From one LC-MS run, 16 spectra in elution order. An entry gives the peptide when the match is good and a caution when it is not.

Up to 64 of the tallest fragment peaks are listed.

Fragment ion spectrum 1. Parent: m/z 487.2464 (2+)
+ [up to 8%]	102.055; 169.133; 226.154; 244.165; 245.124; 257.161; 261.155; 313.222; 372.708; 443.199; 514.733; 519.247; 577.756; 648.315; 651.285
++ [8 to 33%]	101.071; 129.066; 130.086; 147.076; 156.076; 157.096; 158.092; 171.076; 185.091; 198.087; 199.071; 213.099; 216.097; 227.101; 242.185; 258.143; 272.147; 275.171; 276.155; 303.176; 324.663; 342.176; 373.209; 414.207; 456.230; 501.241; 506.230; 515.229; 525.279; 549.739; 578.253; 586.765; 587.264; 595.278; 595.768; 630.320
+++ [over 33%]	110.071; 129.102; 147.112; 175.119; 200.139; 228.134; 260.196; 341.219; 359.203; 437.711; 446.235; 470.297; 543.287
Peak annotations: y1 +H 156.076; y2 +G 213.099; y6 648.315; y6++ 324.663; y8++ +PE 437.711; a2 169.133; Q immonium 101.071; E immonium 102.055; H immonium 110.071
Best candidate: VPEHQVAGH (doubtful, 30%)

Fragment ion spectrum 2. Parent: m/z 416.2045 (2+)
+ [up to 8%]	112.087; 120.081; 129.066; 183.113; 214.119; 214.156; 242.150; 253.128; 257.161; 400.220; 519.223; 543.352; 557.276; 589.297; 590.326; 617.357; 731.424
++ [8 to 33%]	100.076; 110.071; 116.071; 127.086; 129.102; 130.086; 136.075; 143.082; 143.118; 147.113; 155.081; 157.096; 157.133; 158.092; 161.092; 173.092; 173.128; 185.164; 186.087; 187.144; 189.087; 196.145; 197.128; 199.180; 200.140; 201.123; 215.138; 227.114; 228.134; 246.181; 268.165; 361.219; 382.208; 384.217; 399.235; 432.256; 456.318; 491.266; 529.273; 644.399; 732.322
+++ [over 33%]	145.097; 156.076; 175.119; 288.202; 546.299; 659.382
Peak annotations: y1 +H 156.076; y7 732.322; b2 +VG 157.096; b3 +A 228.134; a2 129.102; a3 200.140; H immonium 110.071; Y immonium 136.075
Best candidate: VGAGYLDH (tentative, 45%)

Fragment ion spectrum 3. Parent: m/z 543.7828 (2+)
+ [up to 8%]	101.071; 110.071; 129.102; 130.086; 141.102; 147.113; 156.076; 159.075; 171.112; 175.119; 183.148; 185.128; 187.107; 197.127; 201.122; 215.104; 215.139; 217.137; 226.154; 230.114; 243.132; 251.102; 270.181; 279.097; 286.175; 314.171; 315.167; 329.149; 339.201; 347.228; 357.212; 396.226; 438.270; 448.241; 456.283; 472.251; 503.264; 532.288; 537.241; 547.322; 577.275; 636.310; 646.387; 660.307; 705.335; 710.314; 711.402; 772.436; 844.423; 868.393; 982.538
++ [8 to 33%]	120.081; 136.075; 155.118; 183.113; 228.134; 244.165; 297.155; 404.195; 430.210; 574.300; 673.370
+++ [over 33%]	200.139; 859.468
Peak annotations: no ion series assigned
Best candidate: not identified

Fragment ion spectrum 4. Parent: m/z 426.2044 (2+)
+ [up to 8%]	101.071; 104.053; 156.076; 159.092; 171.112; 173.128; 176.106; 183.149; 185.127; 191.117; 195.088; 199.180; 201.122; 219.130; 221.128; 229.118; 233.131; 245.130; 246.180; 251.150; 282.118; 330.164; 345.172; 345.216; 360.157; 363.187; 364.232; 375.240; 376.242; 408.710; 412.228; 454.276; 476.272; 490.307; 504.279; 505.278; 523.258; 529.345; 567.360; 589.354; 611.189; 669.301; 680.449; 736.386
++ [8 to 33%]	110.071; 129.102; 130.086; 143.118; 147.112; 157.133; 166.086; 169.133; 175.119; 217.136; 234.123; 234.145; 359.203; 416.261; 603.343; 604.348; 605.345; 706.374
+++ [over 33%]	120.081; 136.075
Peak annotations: y1 +F 166.086; b2 +GH 195.088; b3 +S 282.118; b5 +LQ 523.258; b6-NH3 669.301; Q immonium 101.071; H immonium 110.071; F immonium 120.081; Y immonium 136.075
Best candidate: GHSLQYF (doubtful, 35%); or DGAMLESK isolated at M+1 (doubtful, 20%)

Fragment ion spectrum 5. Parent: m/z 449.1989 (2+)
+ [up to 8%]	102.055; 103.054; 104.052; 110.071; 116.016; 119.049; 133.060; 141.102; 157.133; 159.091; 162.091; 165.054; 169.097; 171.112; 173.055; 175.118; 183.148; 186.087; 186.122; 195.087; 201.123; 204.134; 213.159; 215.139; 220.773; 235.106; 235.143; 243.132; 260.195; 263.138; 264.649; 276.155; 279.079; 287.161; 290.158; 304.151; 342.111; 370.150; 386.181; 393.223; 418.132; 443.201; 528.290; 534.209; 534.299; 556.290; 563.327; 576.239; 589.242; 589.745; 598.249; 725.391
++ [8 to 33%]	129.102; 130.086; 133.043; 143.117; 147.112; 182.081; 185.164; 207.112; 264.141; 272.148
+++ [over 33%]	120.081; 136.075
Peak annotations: y1 +Y 182.081; y2 +C[Carbamidomethyl] 342.111; b3 +TFH 386.181; b4 +G 443.201; b5 +L 556.290; a5 528.290; H immonium 110.071; F immonium 120.081; C(cam) immonium 133.043; Y immonium 136.075
Best candidate: TFHGLC[Carbamidomethyl]Y (tentative, 45%)

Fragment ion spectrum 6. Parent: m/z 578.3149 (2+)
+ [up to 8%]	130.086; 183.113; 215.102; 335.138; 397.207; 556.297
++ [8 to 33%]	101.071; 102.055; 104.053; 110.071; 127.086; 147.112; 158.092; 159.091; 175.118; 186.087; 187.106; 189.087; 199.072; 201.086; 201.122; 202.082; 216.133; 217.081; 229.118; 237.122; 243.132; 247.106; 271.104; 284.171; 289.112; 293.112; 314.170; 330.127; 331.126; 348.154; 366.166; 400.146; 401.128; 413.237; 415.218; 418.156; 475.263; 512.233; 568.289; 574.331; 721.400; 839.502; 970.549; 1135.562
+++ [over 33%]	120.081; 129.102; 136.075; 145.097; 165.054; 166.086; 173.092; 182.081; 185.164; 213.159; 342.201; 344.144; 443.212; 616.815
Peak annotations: y1 +K 147.112; y2 +H 284.171; y7 839.502; y8 +M 970.549; b2 +NA 186.087; y1-H2O 129.102; y1-NH3 130.086; a2 158.092; E immonium 102.055; M immonium 104.053; H immonium 110.071
Best candidate: NAMETLLVHK (tentative, 50%)

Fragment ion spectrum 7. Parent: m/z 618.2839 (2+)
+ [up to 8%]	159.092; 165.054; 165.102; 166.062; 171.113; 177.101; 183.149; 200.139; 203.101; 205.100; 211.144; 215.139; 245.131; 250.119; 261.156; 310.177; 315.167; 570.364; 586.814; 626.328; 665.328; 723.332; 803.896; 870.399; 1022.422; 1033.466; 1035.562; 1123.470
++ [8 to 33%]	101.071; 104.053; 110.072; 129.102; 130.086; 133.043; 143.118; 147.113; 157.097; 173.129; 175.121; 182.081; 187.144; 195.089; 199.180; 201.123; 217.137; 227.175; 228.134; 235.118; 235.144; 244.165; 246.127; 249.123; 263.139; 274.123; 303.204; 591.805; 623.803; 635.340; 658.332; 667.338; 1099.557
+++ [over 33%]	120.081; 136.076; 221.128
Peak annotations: y1 +K 147.113; y6 723.332; y7 +F 870.399; y8 +Y 1033.466; b2 +TT 203.101; y1-H2O 129.102; y1-NH3 130.086; F immonium 120.081; Y immonium 136.076; W immonium 159.092
Best candidate: TTYFSWDSTK (leaning, 75%)

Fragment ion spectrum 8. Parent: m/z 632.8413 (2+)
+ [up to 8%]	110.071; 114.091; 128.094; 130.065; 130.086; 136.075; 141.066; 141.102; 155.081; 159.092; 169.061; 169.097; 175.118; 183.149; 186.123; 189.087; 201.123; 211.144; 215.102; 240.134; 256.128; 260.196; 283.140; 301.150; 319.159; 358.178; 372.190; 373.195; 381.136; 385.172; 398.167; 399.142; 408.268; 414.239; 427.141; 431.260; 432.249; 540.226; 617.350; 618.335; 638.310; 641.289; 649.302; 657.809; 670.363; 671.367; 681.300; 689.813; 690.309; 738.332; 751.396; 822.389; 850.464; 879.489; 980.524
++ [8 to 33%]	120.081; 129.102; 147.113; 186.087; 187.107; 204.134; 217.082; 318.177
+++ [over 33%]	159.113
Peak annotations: y1 +K 147.113; y2 +L 260.196; y7 879.489; y8 +T 980.524; b2 +AN 186.087; y1-H2O 129.102; y1-NH3 130.086; b2-NH3 169.061; Y immonium 136.075
Best candidate: ANVTYDDILLK (leaning, 80%)

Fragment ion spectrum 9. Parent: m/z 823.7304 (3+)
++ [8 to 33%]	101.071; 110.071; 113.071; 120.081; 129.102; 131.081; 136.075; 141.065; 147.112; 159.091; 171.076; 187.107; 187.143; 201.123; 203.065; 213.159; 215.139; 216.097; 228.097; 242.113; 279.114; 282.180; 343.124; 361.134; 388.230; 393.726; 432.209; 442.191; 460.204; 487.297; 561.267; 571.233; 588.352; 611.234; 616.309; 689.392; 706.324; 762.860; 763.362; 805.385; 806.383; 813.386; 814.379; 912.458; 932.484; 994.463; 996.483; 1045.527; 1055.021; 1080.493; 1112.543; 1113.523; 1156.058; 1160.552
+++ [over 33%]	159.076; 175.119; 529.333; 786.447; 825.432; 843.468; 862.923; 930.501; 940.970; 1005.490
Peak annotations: y1 +R 175.119; y3 +NV 388.230; y4 +V 487.297; y5 +T 588.352; y6 +T 689.392; y7 +P 786.447; y7++ 393.726; y8 +G 843.468; y9 +S 930.501; y10 +D 1045.527; y13++ +TQD[Cation:Na] 706.324; y14++ +L 762.860; y15++ +T 813.386; y16++ +V 862.923; y17++ +V 912.458; y18++ +G 940.970; y19++ +E 1005.490; y20++ +V 1055.021; y21++ +D 1112.543; y22++ +S 1156.058; b2 +GT 159.076; b4 +SD 361.134; b5 +V 460.204; y19-H2O++ 996.483; b2-H2O 141.065; b3-H2O 228.097; b4-H2O 343.124; b5-H2O 442.191; b6-H2O 571.233; a2 131.081; a5 432.209; int. TL-CO 187.143; int. VT 201.123; int. SD 203.065; int. TL 215.139; int. SGP 242.113; Q immonium 101.071; y14++ iso1 763.362
Best candidate: GTSDVEGVVTLTQDDSGPTTVNVR with a sodium ion in place of a proton (+21.982 Da); the site is not settled (fairly confident, 90%)

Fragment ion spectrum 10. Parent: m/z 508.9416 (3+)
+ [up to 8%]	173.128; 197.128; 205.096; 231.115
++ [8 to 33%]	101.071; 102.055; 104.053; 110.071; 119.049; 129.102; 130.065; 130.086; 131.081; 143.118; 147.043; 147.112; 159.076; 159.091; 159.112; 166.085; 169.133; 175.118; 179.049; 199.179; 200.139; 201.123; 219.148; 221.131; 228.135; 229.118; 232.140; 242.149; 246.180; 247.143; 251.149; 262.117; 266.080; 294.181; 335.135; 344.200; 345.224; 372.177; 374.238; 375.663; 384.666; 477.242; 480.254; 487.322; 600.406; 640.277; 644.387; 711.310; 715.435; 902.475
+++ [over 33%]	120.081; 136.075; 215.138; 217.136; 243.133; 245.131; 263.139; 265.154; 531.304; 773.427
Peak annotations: y1 +K 147.112; y2 +V 246.180; y3 +Q 374.238; y4 +I 487.322; y5 +L 600.406; y6 +D 715.435; b2 +LH 251.149; b5 +EEM 640.277; b6 +A 711.310; y1-H2O 129.102; y1-NH3 130.086; Q immonium 101.071; E immonium 102.055; M immonium 104.053; H immonium 110.071
Best candidate: LHEEMAVDLIQVK (fairly confident, 90%)

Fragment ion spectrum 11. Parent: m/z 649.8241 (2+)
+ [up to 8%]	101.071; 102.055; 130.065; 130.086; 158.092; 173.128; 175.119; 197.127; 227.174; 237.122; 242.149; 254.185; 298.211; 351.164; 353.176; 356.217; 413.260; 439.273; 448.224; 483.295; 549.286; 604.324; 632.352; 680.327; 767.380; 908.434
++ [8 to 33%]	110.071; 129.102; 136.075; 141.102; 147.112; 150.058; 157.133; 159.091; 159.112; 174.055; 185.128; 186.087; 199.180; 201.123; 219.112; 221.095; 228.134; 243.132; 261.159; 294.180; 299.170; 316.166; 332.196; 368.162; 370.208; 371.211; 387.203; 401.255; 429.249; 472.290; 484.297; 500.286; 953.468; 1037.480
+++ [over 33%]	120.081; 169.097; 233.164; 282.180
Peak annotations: y1 +K 147.112; y5 549.286; y6 +M 680.327; y8 +DL 908.434; y9 +E 1037.480; b2 +FL 261.159; y1-H2O 129.102; y1-NH3 130.086; a2 233.164; E immonium 102.055; F immonium 120.081
Best candidate: FLEDLMSSEVK isolated at M+1 (fairly confident, 85%)

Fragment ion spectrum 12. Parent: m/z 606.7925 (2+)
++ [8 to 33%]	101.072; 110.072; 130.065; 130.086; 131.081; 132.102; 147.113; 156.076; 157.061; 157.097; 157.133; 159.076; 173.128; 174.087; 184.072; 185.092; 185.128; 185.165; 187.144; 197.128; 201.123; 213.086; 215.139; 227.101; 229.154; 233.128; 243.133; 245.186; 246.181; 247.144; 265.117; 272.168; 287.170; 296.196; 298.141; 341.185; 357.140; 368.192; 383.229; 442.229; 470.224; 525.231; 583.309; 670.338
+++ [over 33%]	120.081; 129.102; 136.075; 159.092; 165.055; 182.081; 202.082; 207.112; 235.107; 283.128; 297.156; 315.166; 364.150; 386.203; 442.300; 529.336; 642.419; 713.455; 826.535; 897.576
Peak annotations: y1 +Y 182.081; y2 +T 283.128; b2 +DP 213.086; b4 +SG 357.140; b5 +I 470.224; b6 +L 583.309; b7 +S 670.338; y2-H2O 265.117; y4-H2O 525.231; a2 185.092; a5 442.229; Y immonium 136.075
Best candidate: DPSGILSPYTY (confident, 99%)

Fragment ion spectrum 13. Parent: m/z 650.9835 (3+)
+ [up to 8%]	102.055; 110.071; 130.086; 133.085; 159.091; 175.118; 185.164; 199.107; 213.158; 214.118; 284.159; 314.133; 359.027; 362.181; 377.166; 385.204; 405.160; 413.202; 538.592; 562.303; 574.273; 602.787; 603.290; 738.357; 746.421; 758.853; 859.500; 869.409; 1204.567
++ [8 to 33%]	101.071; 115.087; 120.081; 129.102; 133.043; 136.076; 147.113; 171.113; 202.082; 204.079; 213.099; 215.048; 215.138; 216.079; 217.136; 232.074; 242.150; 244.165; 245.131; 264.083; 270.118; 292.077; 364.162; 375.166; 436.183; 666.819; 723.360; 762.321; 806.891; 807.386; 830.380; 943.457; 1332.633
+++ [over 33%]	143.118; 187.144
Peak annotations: y1 +K 147.113; y3 +C[Carbamidomethyl]E 436.183; y7 830.380; y8 +I 943.457; y10++ +GF 574.273; y11 +G 1204.567; y11++ 602.787; y13 +GA 1332.633; y13++ 666.819; y14++ +I 723.360; b2 +TI 215.138; b3 +C[Carbamidomethyl] 375.166; y1-H2O 129.102; y1-NH3 130.086; a2 187.144; int. IGA 242.150; int. IC[Carbamidomethyl]M 405.160; E immonium 102.055; H immonium 110.071; F immonium 120.081; C(cam) immonium 133.043; y11++ iso1 603.290
Best candidate: TIC[Carbamidomethyl]MIGAGGFIGSHLC[Carbamidomethyl]EK (fairly confident, 90%)

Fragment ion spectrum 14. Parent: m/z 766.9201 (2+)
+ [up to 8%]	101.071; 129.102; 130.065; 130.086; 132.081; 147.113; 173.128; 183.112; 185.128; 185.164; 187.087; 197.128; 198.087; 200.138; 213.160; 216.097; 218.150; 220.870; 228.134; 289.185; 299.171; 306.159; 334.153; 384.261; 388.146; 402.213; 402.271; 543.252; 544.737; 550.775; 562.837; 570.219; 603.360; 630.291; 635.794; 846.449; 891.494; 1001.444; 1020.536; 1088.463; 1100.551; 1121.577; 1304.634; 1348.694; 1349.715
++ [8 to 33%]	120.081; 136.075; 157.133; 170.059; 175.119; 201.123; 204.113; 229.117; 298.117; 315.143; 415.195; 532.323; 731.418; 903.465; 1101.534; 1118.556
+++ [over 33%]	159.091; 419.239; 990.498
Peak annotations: y1 +K 147.113; y2 +A 218.150; y3 +A 289.185; y4 +L 402.271; y8 891.494; y9 +E 1020.536; y10 +T 1121.577; y13 +GGL 1348.694; b2 +AI 185.128; b4 +GG 299.171; y1-H2O 129.102; y1-NH3 130.086; y2-H2O 200.138; y2-NH3 201.123; y4-H2O 384.261; b10-NH3 1001.444; a2 157.133; F immonium 120.081
Best candidate: AIGGLTENDFILAAK (confident, 98%)

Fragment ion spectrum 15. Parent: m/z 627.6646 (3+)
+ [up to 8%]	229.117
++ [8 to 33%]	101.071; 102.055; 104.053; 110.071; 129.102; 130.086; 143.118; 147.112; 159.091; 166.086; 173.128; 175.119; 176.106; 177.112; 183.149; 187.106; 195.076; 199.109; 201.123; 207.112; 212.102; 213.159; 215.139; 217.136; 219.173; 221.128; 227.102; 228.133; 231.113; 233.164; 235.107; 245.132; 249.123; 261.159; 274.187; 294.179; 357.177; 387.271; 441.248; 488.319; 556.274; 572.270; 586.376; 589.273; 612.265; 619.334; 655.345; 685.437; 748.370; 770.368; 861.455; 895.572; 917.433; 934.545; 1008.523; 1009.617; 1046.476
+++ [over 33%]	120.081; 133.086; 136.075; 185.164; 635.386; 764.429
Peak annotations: y1 +R 175.119; y2 +V 274.187; y3 +I 387.271; y4 +T 488.319; y5 +F 635.386; y6 +E 764.429; b2 +LV 213.159; a2 185.164; E immonium 102.055; F immonium 120.081; Y immonium 136.075
Best candidate: LVYAEGAENGLEFTIVR (confident, 99%)

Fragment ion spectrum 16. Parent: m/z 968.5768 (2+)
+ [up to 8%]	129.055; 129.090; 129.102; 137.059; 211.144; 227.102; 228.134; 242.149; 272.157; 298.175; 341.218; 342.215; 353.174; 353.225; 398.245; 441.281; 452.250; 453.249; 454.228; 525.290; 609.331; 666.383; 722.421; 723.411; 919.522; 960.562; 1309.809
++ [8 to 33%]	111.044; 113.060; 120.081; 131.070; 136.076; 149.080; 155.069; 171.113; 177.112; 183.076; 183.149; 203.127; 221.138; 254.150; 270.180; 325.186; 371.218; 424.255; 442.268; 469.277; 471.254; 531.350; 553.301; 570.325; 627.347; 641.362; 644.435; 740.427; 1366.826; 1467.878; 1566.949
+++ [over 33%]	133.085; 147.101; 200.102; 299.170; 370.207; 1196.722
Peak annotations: y5 531.350; y6 +I 644.435; y11 1196.722; y12 +L 1309.809; y13 +G 1366.826; y14 +T 1467.878; y15 +V 1566.949; b2 +AQ 200.102; b3 +V 299.170; b4 +A 370.207; b5 +V 469.277; b6 +T 570.325; b7 +G 627.347; b8 +L 740.427; y1-H2O 129.102; b2-NH3 183.076; b5-NH3 452.250; b6-NH3 553.301; b7-H2O 609.331; b8-H2O 722.421; b8-NH3 723.411; a4 342.215; a5 441.281; int. VA 171.113; int. LP-CO 183.149; int. LP 211.144; int. QV 228.134; int. VAV 270.180; int. PLN 325.186; int. PLNE 454.228; int. PLNEVI 666.383
Best candidate: AQVAVTGLPLNEVIGTILK (confident, 99%)

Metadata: Species sampled: Arabidopsis thaliana. Conditions of this sample: material: anthers; time: flower stage 12-15; genotype: QQS overexpression (35S:QQS-Flag); extract: anti-FLAG immunoprecipitation. The peptides result from digestion with trypsin. Data were collected with HCD fragmentation on LTQ.